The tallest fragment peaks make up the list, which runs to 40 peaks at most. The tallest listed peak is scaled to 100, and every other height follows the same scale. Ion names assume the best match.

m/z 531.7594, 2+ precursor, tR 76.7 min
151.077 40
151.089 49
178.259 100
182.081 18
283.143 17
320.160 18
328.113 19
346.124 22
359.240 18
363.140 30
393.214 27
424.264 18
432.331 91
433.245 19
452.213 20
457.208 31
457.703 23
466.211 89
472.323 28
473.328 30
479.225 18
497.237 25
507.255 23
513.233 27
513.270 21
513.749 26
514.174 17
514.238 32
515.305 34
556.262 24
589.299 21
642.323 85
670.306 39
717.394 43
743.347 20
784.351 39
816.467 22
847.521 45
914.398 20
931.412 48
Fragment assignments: 393.214 (y3), 507.255 (y4), 717.394 (y6), 346.124 (b3), 556.262 (b5), 670.306 (b6), 784.351 (b7), 931.412 (b8), 328.113 (b3-H2O), 914.398 (b8-NH3)
Peptide: EESPLNNFL
Conf.: 99%
Mods: none | Calculated mass: 1061.5029 Da | Error: +1.2 ppm | Matched intensity: 23% | Cleavages seen: 5 of 8 | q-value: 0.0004

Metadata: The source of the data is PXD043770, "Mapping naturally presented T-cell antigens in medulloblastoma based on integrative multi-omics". Sample source (organism): Homo sapiens. The sample: material: brain tumor tissue; clinical group: medulloblastoma; extract: HLA class I immunoprecipitation (W6/32). The workflow contained no protease digestion step. Acquisition: CID on Orbitrap Fusion Lumos.